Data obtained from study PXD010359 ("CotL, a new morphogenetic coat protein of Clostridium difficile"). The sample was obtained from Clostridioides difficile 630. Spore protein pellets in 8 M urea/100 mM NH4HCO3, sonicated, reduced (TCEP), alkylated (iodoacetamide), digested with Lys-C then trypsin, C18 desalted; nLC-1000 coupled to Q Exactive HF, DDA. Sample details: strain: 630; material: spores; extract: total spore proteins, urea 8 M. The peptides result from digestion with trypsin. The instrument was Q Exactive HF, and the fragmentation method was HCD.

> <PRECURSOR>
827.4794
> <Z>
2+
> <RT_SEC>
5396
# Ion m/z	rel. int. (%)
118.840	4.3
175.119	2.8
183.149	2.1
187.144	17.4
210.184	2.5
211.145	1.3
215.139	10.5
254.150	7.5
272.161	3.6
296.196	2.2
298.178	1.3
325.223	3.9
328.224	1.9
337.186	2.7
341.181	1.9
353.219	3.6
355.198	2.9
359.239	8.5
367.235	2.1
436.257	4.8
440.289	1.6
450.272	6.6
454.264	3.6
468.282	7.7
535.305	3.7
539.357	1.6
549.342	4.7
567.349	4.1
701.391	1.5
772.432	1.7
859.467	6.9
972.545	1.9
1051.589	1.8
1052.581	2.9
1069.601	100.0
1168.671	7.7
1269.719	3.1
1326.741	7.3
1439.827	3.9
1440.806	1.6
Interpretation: TILGTVPISANIDALR (prob. 99%)
Formula: C73H128N20O23; Mass error: -1.1 ppm; Share of listed intensity explained: 83%; Cleavages seen: 11 of 15; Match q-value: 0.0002; Source protein: V-type sodium ATP synthase subunit I (atpI, Q184E8); Position in protein: 154-169
Ions assigned: y1 at 175.119, y3 at 359.239, y6 at 701.391, y7 at 772.432, y8 at 859.467, y9 at 972.545, y10 at 1069.601, y10^2 at 535.305, y11 at 1168.671, y12 at 1269.719, y13 at 1326.741, y14 at 1439.827, b2 at 215.139, b3 at 328.224, y10-H2O at 1051.589, y10-NH3 at 1052.581, b4-H2O at 367.235, b5-H2O at 468.282, b6-H2O at 567.349, a2 at 187.144, PI-CO internal at 183.149, PI internal at 211.145, LGT-H2O internal at 254.150, LGT internal at 272.161, TVP internal at 298.178, GTVP internal at 355.198